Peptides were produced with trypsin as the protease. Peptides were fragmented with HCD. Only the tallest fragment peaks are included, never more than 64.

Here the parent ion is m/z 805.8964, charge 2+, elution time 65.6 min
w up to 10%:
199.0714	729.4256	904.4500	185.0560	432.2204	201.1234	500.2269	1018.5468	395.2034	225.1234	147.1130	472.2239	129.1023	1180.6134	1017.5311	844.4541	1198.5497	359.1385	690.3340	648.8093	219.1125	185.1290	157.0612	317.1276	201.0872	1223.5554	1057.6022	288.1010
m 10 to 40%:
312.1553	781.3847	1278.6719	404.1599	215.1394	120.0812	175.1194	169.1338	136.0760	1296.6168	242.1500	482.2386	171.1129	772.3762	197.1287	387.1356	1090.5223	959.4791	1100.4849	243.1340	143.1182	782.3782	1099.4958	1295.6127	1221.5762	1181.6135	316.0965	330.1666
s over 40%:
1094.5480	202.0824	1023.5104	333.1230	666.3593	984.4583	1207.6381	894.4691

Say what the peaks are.
y1 +R 175.12, y3 +GY 395.20, y4 +S 482.24, y6 +AL 666.36, y7 +D 781.38, y8 +I 894.47, y9 +E 1023.51, y10 +A 1094.55, y11 +L 1207.64, y12 +A 1278.67, b2 +SN 202.08, b3 +M 333.12, b4 +A 404.16, b2-NH3 185.06, b3-NH3 316.10, b4-NH3 387.14, int AL 185.13, int AE 201.09, int LS 201.12, int NMA 317.13, Imm-Y 136.08

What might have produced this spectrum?
  SNMALAEIDALSGYR | near certain, 99%
Looks chimeric with: ELAPVDPDWFYTR, charge 2, m/z 804.89; its peaks: b2 243.13, y5 772.38, y7 984.46, y9 1198.55, y10 1295.61